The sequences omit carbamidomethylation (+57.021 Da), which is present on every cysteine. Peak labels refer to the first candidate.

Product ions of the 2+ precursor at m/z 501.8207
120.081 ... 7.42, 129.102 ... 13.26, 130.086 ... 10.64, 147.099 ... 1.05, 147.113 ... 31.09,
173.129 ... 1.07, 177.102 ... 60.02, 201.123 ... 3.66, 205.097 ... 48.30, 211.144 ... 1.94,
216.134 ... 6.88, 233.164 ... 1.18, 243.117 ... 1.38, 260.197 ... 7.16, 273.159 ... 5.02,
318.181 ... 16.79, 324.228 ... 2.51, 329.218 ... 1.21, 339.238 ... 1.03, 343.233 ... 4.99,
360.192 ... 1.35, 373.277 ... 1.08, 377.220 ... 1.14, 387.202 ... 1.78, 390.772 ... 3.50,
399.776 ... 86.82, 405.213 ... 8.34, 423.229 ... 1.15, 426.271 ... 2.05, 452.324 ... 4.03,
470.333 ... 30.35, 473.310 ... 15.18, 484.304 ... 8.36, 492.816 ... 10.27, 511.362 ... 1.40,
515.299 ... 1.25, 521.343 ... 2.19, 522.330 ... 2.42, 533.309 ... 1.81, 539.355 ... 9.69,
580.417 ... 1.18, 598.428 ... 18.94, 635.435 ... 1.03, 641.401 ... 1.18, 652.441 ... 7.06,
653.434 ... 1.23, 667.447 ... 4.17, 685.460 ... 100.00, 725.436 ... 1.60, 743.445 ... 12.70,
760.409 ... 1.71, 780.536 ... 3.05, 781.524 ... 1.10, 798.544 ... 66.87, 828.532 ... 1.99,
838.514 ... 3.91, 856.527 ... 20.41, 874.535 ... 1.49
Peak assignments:
| m/z | ion |
|---|---|
| 147.113 | y1 |
| 260.197 | y2 |
| 373.277 | y3 |
| 470.333 | y4 |
| 598.428 | y5 |
| 685.460 | y6 |
| 343.233 | y6(2+) |
| 798.544 | y7 |
| 399.776 | y7(2+) |
| 473.310 | y8(2+) |
| 205.097 | b2 |
| 318.181 | b3 |
| 405.213 | b4 |
| 533.309 | b5 |
| 743.445 | b7 |
| 856.527 | b8 |
| 129.102 | y1-H2O |
| 130.086 | y1-NH3 |
| 452.324 | y4-H2O |
| 667.447 | y6-H2O |
| 780.536 | y7-H2O |
| 781.524 | y7-NH3 |
| 390.772 | y7-H2O(2+) |
| 387.202 | b4-H2O |
| 515.299 | b5-H2O |
| 725.436 | b7-H2O |
| 838.514 | b8-H2O |
| 177.102 | a2 |
| 377.220 | a4 |
| 828.532 | a8 |
| 492.816 | precursor-H2O(2+) |
| 173.129 | int(LS-CO) |
| 201.123 | int(LS) |
| 211.144 | int(PL) |
| 216.134 | int(SK) |
| 324.228 | int(PLI) |
| 329.218 | int(LSK) |
| 339.238 | int(KPL) |
| 426.271 | int(LSKP) |
| 120.081 | imm(F) |
Proposed peptides:
1. GFLSKPLIK (confidence 0.99)
Mods: none
Bonds covered: 8 of 8
Measured neutral mass: 1001.627 Da
Stretches of unproven order: none

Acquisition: Recorded for this sample: run type: standard. Peptides were fragmented with HCD. These are synthetic peptides, not a digest.